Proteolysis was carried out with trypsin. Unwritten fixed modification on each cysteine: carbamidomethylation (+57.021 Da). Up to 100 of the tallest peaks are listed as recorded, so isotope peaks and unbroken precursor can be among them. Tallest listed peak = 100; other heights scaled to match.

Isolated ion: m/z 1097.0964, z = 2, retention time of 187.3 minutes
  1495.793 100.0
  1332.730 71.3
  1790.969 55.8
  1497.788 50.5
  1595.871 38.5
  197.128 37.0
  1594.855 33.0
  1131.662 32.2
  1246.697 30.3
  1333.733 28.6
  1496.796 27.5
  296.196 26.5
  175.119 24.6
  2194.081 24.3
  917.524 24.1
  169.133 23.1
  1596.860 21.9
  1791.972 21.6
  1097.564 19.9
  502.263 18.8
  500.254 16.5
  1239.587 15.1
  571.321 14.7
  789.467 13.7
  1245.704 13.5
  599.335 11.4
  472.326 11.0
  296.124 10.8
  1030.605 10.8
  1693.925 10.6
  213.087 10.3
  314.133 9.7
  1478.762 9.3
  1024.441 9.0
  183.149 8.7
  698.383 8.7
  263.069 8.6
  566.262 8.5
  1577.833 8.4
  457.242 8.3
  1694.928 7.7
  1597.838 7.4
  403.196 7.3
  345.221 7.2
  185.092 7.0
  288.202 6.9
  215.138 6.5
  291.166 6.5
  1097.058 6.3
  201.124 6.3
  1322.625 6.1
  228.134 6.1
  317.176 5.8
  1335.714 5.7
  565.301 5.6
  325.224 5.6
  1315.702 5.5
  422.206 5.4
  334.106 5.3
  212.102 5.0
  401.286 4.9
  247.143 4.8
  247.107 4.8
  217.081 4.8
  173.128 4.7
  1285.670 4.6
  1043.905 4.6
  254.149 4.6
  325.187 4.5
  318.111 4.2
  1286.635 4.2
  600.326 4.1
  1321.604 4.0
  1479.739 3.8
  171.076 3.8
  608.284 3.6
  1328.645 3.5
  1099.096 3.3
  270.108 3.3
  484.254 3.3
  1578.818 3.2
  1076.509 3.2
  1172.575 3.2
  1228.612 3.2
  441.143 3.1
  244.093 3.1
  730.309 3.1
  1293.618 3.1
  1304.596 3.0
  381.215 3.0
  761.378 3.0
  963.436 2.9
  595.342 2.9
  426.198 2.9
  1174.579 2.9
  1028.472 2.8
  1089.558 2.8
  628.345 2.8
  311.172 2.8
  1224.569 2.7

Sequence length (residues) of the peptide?
Peptide length = 19 residues.

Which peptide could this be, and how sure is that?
{"(pyro)-QYKPVVYSNTIQSMVAILR": "highly likely"}

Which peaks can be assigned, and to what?
175.12 is y1; 288.20 is y2; 401.29 is y3; 472.33 is y4; 789.47 is y7; 917.52 is y8; 1030.61 is y9; 1131.66 is y10; 1245.70 is y11; 1332.73 is y12; 1495.79 is y13; 1594.86 is y14; 1693.93 is y15; 1790.97 is y16; 403.20 is b3; 500.25 is b4; 698.38 is b6; 1315.70 is y12-NH3; 1478.76 is y13-NH3; 1577.83 is y14-NH3; 247.11 is a2; 169.13 is internal PV-CO; 197.13 is internal PV; 215.14 is internal TI; 296.20 is internal PVV; 325.22 is internal KPV; 457.24 is internal NTIQ; 1333.73 is y12 iso1; 1496.80 is y13 iso1; 1595.87 is y14 iso1; 1694.93 is y15 iso1; 1791.97 is y16 iso1

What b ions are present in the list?
b3, b4 and b6.

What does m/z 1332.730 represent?
Ion y12 is the peak at m/z 1332.730: the last 12 residues (SNTIQSMVAILR), charge 1+.